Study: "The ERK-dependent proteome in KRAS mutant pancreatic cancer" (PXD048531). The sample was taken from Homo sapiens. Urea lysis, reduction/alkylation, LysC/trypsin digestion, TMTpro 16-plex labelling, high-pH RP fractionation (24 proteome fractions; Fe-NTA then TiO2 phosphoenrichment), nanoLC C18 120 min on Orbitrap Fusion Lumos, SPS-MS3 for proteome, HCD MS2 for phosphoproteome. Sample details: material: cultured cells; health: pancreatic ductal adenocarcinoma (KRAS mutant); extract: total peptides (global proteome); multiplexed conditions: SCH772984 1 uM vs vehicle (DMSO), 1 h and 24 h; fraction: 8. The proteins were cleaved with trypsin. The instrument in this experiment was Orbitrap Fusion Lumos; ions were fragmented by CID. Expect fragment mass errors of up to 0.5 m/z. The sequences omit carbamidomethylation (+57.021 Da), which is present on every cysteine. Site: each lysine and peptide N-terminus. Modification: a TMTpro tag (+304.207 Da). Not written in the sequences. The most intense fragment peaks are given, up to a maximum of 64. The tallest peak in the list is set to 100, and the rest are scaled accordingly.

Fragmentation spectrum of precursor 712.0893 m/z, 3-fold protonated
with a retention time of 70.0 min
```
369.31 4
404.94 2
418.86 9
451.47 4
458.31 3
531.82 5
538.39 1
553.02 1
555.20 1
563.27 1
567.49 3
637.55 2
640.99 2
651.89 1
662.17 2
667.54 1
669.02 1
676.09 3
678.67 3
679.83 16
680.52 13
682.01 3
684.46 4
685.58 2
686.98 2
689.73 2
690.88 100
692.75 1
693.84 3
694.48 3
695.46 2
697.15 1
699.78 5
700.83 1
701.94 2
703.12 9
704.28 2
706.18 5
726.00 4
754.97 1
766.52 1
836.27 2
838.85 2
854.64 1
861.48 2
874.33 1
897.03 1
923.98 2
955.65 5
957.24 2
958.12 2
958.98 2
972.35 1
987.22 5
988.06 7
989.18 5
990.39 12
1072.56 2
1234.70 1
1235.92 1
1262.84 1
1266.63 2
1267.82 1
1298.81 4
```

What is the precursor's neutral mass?
2133.246 Da, the result of (m/z minus 1.00728) times 3.

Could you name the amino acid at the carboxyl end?
Arginine [R].

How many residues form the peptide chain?
The peptide has 14 residues.

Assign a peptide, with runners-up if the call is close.
KVPEAM(ox)GLPEAVLR (very strong, 99%)

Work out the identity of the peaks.
b2²⁺ or y8-H2O²⁺ = 418.86, parent-H2O³⁺ = 706.18, b8²⁺ = 726.00, y6 = 684.46, y12 = 1298.81, y4 = 458.31, b5²⁺ = 567.49, b12²⁺ = 923.98, y6 13C = 685.58